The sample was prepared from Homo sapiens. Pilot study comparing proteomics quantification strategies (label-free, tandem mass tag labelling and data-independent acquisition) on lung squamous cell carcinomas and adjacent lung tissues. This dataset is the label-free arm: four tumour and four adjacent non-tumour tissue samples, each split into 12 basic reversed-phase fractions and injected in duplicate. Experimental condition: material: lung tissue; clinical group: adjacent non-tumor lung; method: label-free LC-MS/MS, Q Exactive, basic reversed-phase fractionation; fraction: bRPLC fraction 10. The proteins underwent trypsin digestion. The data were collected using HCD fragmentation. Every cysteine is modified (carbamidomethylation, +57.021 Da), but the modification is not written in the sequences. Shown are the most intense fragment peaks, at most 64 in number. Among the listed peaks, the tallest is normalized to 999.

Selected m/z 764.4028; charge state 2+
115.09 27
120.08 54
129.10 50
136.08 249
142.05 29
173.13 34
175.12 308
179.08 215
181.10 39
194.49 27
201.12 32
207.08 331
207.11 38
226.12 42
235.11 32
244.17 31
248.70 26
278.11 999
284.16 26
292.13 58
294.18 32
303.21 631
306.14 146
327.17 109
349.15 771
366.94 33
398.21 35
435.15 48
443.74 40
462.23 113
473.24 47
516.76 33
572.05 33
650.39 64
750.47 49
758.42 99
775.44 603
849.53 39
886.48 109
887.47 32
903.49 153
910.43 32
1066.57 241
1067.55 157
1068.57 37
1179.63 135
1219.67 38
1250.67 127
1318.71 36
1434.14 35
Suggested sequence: [Carbamyl]-YAALYQPLFDKR (confidence 0.99)
Modifications: carbamylation on the N-terminus | Monoisotopic mass: 1526.7882 Da | Error: +1.9 ppm | Backbone bonds with an ion: 8 of 11 | Protein: Nucleosome assembly protein 1-like 4 (NAP1L4, Q99733) | Location: 95-106 | Organism: Homo sapiens | Observed mass: 1526.791 Da
Peaks accounted for: 120.08: immonium F, 136.08: immonium Y, 175.12: y1+, 179.08: a1+, 207.08: b1+, 226.12: internal QP, 278.11: b2+, 292.13: internal YQ, 303.21: y2+, 349.15: b3+, 443.74: y7-NH3++, 462.23: b4+, 473.24: internal PLFD, 758.42: y6-NH3+, 775.44: y6+, 886.48: y7-NH3+, 903.49: y7+, 1066.57: y8+, 1179.63: y9+, 1250.67: y10+